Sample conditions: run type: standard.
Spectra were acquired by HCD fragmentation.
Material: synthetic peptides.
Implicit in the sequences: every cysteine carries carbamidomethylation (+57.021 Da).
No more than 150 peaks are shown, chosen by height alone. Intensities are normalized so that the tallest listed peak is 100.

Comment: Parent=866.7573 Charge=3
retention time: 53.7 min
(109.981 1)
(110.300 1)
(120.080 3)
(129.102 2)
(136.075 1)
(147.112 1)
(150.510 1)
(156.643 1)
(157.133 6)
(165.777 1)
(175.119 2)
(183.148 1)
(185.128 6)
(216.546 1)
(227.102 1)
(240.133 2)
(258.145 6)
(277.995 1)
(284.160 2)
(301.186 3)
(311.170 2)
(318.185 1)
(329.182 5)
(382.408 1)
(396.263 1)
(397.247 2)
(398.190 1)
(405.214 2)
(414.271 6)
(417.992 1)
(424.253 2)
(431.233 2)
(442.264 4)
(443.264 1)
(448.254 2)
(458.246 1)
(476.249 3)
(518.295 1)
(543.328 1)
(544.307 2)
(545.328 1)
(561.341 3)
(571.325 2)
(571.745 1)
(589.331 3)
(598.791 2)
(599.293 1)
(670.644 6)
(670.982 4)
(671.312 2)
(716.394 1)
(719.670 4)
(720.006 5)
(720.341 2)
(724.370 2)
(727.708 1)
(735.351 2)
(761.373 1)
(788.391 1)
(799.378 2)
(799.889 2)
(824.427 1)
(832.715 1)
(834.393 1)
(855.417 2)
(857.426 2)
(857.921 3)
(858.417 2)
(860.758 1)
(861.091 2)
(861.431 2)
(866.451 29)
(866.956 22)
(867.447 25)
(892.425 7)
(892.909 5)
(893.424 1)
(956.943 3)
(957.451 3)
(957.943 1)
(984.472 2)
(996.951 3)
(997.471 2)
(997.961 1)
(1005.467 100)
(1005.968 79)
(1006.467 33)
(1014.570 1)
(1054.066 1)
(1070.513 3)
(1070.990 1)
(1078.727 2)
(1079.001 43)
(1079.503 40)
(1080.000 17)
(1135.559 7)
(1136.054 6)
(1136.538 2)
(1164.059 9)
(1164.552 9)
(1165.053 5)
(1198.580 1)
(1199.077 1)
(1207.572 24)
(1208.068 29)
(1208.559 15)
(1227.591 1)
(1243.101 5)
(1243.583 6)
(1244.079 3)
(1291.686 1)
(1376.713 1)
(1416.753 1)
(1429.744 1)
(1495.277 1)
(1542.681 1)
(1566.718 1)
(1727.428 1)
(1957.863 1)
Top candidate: LASGLFPEWQSWGRMENLASYR - 0.99
Calculated mass: 2597.2485 Da
Error: +0.6 ppm
Matched intensity: 72%
Neutral mass: 2597.250 Da
Order not fixed by the main ion series: S11-W12, G13-Y21
Identified fragments: 1005.467 [y16^2], 1005.968 [y16^2 M+1], 1079.001 [y17^2], 1079.503 [y17^2 M+1], 1006.467 [y16^2 M+2], 1208.068 [y20^2 M+1], 1207.572 [y20^2], 1080.000 [y17^2 M+2], 1208.559 [y20^2 M+2], 1164.059 [y19^2], 1164.552 [y19^2 M+1], 1135.559 [y18^2], 892.425 [y14^2], 1136.054 [y18^2 M+1], 157.133 [a2], 258.145 [internal SGL], 414.271 [a5], 185.128 [b2], 1165.053 [y19^2 M+2], 1243.101 [y21^2], 329.182 [b4], 442.264 [b5], 561.341 [a6], 957.451 [y15^2 M+1], 589.331 [b6], 301.186 [a4], 996.951 [y16-NH3^2], 120.080 [imm(F)], 956.943 [y15^2], 735.351 [y12^2], 424.253 [b5-H2O], 571.325 [b6-H2O], 861.431 [precursor-H2O^3 M+2], 175.119 [y1], 861.091 [precursor-H2O^3 M+1], 311.170 [b4-H2O], 799.378 [y13^2], 240.133 [internal SGL-H2O], 799.889 [b14-NH3^2], 405.214 [internal SGLF], 598.791 [y10^2], 860.758 [precursor-H2O^3], 443.264 [b5 M+1], 599.293 [y10^2 M+1], 227.102 [internal PE], 136.075 [imm(Y)], 1198.580 [b11-H2O]